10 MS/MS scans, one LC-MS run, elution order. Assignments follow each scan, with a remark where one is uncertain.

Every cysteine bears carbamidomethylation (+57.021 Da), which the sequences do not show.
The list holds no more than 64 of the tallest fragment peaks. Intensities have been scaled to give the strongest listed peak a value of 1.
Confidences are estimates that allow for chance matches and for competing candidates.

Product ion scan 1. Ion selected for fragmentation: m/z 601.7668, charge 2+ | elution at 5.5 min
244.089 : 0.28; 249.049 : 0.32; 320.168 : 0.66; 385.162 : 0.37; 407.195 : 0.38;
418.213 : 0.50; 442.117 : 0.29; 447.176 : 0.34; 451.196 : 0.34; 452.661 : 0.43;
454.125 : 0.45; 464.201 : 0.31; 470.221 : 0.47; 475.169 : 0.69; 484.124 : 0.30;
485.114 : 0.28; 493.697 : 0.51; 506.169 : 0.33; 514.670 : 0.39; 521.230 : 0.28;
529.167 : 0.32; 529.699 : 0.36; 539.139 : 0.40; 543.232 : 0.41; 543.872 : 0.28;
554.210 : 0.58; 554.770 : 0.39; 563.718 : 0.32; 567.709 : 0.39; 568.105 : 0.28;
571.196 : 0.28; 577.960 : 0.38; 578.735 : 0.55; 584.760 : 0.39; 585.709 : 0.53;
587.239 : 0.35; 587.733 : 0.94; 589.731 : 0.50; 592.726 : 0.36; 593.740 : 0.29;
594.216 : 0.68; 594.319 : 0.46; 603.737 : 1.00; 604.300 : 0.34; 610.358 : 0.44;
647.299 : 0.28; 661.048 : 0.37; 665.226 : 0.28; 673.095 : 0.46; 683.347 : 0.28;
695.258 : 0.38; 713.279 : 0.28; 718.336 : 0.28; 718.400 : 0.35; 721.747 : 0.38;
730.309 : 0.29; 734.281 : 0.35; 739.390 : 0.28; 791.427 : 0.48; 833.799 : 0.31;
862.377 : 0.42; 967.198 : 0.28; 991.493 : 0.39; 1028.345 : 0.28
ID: no peptide assigned

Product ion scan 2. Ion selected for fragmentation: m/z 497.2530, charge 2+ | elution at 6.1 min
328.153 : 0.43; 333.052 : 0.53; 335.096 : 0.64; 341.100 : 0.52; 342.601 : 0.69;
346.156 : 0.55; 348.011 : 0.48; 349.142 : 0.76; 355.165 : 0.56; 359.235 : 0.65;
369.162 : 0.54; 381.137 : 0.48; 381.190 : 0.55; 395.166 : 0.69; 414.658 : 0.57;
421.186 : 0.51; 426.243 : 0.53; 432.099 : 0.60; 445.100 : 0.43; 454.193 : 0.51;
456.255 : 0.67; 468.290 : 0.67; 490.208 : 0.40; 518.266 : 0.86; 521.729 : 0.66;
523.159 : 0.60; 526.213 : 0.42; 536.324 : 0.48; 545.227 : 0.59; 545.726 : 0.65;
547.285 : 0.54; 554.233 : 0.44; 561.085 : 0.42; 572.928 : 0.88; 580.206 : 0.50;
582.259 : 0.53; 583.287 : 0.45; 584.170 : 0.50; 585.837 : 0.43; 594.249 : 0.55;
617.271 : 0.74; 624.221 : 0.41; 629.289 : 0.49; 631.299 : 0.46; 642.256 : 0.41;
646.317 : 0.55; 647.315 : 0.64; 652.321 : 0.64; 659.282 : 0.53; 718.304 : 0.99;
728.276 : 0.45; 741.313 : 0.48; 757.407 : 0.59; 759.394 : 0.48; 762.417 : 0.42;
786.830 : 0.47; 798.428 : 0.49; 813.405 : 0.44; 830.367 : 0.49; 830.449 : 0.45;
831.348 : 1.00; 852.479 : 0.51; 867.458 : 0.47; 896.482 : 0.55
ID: not identified

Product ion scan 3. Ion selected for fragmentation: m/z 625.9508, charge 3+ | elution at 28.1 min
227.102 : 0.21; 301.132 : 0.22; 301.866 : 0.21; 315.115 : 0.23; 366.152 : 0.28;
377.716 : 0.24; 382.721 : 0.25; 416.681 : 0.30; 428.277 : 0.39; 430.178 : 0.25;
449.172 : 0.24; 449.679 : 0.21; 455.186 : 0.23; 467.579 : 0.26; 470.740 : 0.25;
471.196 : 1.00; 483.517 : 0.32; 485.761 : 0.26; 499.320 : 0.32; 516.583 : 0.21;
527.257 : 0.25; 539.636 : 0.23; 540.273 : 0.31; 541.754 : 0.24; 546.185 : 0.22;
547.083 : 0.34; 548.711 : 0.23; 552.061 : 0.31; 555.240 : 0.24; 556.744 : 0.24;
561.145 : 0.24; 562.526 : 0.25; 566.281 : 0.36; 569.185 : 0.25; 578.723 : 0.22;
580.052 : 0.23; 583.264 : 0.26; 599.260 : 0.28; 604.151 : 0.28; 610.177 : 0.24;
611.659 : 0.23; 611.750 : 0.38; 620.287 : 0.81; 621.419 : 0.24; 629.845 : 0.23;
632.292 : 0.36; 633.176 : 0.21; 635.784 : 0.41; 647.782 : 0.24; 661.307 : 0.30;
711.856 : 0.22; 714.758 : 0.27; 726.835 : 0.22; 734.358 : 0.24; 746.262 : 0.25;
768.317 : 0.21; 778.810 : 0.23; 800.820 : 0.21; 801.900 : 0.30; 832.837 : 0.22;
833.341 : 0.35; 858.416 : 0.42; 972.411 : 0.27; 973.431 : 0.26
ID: unassigned

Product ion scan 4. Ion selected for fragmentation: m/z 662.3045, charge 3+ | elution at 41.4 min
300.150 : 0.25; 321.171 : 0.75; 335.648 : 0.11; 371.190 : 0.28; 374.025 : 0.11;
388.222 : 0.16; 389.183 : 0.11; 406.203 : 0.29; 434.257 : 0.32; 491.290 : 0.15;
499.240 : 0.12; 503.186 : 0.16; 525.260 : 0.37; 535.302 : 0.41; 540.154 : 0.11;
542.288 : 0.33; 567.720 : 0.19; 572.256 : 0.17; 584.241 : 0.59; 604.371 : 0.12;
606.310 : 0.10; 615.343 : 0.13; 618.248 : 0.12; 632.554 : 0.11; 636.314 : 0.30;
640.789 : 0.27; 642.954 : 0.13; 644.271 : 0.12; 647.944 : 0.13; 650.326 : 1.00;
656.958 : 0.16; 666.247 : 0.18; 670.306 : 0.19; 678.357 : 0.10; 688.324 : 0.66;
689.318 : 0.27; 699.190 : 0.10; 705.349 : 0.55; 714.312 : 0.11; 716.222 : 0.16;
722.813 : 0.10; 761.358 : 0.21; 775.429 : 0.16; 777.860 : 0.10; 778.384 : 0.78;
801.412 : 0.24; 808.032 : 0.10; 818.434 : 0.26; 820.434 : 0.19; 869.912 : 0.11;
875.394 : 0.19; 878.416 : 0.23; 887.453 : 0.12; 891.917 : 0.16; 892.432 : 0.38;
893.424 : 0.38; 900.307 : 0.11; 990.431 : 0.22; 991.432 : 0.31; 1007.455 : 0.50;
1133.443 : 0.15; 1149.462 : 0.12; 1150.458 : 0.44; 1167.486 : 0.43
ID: none found

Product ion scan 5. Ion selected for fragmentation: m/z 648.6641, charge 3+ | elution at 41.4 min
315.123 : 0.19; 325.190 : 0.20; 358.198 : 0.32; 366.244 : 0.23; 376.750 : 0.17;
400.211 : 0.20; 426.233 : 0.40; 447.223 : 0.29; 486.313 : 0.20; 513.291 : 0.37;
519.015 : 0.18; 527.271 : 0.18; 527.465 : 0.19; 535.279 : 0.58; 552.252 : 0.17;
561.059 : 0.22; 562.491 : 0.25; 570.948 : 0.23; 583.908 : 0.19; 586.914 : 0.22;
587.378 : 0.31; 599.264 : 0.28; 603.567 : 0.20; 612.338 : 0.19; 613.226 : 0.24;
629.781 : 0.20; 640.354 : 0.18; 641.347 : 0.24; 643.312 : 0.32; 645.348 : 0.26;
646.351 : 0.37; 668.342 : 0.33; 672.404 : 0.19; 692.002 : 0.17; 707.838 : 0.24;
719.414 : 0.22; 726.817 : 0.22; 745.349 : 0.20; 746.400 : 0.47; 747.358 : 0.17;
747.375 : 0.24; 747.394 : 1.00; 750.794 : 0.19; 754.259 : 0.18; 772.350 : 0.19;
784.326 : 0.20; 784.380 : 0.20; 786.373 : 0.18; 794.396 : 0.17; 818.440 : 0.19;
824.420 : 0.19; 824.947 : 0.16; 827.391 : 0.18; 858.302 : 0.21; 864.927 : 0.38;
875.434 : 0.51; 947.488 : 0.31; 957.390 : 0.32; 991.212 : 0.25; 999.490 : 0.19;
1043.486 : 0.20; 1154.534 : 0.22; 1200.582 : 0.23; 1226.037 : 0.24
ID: SKPSLQLEDAETDELLR
Posterior probability: 0.90
Fragment ions: 400.211 (b4); 513.291 (b5); 535.279 (b10 2+); 641.347 (b6); 643.312 (y11-H2O 2+); 645.348 (y5); 707.838 (b13 2+); 746.400 (y6); 772.350 (b14 2+); 864.927 (y15 2+); 875.434 (y7); 1043.486 (y9-H2O)

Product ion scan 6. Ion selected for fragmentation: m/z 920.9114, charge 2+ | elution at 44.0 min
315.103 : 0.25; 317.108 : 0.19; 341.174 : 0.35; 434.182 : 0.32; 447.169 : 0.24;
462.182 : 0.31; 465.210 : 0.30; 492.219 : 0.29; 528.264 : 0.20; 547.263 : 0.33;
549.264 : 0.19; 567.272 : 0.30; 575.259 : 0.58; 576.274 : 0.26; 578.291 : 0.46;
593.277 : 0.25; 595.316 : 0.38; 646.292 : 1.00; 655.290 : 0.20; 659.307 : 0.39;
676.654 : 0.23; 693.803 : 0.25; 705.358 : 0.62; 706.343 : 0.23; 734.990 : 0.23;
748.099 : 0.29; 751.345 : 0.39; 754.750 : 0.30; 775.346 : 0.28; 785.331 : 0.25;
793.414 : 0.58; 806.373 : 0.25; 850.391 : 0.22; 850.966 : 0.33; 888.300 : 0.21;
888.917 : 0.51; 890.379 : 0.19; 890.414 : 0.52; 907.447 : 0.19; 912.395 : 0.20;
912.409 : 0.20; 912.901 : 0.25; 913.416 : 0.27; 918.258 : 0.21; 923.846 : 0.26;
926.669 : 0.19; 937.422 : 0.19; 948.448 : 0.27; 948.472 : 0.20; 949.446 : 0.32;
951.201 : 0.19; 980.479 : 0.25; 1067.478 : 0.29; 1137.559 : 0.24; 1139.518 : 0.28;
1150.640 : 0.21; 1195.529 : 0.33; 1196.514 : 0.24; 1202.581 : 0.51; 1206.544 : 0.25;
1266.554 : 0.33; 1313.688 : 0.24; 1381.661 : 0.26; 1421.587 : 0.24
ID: not identified

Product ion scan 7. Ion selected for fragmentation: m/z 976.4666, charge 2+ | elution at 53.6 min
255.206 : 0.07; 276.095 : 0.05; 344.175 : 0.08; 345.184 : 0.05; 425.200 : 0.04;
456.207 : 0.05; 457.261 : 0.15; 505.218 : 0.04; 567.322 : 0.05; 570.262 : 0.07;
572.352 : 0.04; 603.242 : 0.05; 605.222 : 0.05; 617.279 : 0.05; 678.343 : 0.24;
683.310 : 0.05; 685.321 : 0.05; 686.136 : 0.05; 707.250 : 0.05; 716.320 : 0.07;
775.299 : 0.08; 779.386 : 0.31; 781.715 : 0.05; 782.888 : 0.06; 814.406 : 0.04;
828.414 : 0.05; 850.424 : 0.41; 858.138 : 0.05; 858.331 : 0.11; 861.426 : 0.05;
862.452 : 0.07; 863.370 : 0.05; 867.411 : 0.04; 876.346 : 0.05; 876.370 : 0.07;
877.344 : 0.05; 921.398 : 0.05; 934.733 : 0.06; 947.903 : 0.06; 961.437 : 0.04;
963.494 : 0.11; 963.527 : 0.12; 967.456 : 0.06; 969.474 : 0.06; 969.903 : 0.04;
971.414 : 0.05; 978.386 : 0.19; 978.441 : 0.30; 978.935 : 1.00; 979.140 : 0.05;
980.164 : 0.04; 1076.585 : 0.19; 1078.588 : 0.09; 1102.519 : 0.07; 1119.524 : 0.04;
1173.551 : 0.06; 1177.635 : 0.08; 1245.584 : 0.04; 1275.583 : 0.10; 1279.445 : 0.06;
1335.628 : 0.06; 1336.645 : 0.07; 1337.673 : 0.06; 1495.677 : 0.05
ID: not identified

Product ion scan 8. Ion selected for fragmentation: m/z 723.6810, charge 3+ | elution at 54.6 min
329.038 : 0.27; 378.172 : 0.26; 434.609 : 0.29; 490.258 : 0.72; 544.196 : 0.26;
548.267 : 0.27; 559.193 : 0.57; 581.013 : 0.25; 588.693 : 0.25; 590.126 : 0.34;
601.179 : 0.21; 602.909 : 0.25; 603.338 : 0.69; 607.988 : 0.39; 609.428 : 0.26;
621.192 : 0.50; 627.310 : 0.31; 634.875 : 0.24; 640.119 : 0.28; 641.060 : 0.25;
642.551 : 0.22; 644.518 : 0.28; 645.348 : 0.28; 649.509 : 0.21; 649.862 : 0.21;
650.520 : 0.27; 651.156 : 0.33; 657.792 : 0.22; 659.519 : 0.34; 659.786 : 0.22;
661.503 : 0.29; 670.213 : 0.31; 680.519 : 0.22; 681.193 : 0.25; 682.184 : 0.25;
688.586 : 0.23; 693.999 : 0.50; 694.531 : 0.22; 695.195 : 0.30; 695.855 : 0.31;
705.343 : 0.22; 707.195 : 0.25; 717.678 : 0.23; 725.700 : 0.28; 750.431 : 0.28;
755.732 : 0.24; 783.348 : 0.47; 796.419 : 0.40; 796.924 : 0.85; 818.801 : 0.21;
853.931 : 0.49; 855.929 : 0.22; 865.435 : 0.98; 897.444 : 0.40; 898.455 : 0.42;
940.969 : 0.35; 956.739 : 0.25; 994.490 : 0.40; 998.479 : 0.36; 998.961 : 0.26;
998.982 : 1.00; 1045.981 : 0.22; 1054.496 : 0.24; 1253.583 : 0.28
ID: not identified

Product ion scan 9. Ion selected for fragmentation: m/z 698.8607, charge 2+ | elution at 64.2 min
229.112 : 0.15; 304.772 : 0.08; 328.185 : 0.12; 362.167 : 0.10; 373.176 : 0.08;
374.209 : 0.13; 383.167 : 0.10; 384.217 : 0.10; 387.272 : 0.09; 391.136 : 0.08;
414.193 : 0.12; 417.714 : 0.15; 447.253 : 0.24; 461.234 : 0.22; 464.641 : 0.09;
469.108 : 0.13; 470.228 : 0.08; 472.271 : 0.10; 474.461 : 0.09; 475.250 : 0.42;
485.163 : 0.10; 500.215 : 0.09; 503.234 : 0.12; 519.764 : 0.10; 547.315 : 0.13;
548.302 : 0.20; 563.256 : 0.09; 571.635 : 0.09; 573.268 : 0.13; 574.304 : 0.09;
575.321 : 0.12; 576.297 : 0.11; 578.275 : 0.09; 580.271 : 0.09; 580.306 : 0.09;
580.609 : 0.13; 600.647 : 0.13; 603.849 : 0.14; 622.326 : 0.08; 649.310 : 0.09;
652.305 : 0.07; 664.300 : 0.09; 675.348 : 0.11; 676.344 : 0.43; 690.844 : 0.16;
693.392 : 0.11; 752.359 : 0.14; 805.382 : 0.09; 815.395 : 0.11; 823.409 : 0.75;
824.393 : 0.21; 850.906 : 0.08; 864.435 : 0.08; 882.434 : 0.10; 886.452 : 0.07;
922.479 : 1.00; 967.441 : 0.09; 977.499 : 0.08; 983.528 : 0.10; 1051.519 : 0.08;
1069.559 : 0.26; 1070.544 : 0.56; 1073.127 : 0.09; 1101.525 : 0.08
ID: LDVFVFEGTELK
Posterior probability: 0.85
Runners-up: anything else, probability 0.15
Fragment ions: 229.112 (b2); 328.185 (b3); 362.167 (int(DVF)); 447.253 (a4); 461.234 (int(DVFV)); 472.271 (y4-H2O); 475.250 (b4); 547.315 (y5); 576.297 (y10-NH3 2+); 676.344 (y6); 823.409 (y7); 922.479 (y8); 1051.519 (y9-H2O); 1069.559 (y9)

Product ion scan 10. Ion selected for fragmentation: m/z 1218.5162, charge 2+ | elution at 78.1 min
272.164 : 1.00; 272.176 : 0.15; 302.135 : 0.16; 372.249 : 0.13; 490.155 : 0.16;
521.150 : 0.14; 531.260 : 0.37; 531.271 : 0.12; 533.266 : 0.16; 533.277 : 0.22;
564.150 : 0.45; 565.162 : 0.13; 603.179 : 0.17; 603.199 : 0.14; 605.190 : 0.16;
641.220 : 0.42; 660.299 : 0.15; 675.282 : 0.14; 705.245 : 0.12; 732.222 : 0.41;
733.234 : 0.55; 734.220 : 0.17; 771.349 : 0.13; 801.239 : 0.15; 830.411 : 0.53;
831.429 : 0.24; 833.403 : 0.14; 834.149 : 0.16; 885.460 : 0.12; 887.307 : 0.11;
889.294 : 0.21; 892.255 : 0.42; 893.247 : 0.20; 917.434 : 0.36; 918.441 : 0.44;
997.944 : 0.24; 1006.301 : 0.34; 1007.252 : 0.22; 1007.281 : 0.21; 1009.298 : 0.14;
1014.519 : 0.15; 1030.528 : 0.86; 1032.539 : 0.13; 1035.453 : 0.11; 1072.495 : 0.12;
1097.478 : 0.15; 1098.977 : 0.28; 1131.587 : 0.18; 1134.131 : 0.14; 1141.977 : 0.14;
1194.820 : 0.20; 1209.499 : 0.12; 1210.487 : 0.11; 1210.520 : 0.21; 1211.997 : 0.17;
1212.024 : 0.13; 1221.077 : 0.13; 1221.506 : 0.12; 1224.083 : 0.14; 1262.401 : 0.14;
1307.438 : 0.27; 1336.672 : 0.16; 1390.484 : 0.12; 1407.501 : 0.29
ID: not identified

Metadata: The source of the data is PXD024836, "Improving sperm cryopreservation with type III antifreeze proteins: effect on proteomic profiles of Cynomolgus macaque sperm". Experimental condition: organism: Macaca fascicularis; material: sperm. Enzymatic digestion was performed using trypsin. Spectra were acquired on timsTOF Pro.